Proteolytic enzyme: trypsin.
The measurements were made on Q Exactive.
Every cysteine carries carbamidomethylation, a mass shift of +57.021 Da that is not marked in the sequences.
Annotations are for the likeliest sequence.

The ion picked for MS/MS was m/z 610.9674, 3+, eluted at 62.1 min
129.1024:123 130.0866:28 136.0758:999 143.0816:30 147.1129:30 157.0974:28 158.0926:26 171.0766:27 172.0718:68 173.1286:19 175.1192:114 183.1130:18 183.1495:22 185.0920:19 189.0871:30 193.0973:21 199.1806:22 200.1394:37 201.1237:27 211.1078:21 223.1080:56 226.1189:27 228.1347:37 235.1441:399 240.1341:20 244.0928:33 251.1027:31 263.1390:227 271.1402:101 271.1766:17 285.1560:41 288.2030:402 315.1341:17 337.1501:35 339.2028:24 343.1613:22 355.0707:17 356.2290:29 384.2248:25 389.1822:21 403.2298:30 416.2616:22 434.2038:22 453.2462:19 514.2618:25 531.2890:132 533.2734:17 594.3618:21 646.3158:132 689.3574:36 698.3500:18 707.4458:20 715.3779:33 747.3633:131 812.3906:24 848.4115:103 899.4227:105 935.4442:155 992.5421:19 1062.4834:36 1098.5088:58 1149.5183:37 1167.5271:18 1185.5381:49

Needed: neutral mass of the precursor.
That works out to 1829.880 Da: (m/z − 1.00728) × 3.

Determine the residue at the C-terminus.
Arginine (R).

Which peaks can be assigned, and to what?
mz,ion
129.1024,internal VG-CO
136.0758,imm. Y
157.0974,internal VG
158.0926,y1-NH3
171.0766,internal ST-H2O
172.0718,internal GN
173.1286,internal LS-CO
175.1192,y1
183.1130,internal LS-H2O
189.0871,internal ST
200.1394,internal NL-CO
201.1237,internal LS
223.1080,internal SY-CO
228.1347,internal NL
235.1441,a2
244.0928,internal DQ
251.1027,internal SY
263.1390,b2
271.1402,internal VGN
271.1766,y2-NH3
285.1560,internal GNL
288.2030,y2
384.2248,internal VGNL
403.2298,y3
434.2038,internal YVGN
514.2618,y4-NH3
531.2890,y4
533.2734,b5
646.3158,y5
715.3779,b7-H2O
747.3633,y6
848.4115,y7
935.4442,y8
1098.5088,y9
1167.5271,y10-H2O
1185.5381,y10

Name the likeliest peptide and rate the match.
{"VYVGNLSYSTTDQDLR": "very strong, 99%"}

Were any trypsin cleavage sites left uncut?
Missed cleavages: none.